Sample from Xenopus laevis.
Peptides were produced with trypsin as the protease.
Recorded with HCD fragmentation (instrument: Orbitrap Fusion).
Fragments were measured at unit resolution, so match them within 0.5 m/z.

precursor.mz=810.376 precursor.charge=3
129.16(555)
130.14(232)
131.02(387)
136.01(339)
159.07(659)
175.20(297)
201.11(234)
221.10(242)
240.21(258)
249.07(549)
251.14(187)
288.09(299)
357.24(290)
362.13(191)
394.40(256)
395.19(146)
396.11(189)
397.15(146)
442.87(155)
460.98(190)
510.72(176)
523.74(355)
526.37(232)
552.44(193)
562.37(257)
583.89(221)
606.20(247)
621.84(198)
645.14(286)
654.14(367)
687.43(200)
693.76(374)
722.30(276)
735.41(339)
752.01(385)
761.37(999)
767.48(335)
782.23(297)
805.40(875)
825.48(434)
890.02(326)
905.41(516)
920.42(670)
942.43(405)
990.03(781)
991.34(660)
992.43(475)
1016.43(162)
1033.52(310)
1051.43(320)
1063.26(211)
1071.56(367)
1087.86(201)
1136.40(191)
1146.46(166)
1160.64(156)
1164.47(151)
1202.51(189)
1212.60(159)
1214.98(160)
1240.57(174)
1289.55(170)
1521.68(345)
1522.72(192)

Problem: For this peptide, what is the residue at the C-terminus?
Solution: R = arginine.

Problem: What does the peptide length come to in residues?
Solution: 20 residues in total.

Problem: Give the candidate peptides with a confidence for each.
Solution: SAEYSIEKPMEIMDQDKQMR (almost certain, 99%)

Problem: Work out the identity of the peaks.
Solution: {"y12(2+)": 761.37, "y6": 805.40, "y16(2+)": 990.03, "y7": 920.42, "b2": 159.07, "y13(2+)": 825.48, "a2": 131.02, "y17(2+)": 1071.56, "y12": 1521.68, "immonium Y": 136.01, "y14(2+)": 890.02, "y8": 1051.43, "b3": 288.09, "y1": 175.20, "y4": 562.37, "y8(2+)": 526.37, "y12 13C": 1522.72, "b10 or y18(2+)": 1136.40, "y7(2+)": 460.98, "y9-H2O": 1146.46, "y9": 1164.47}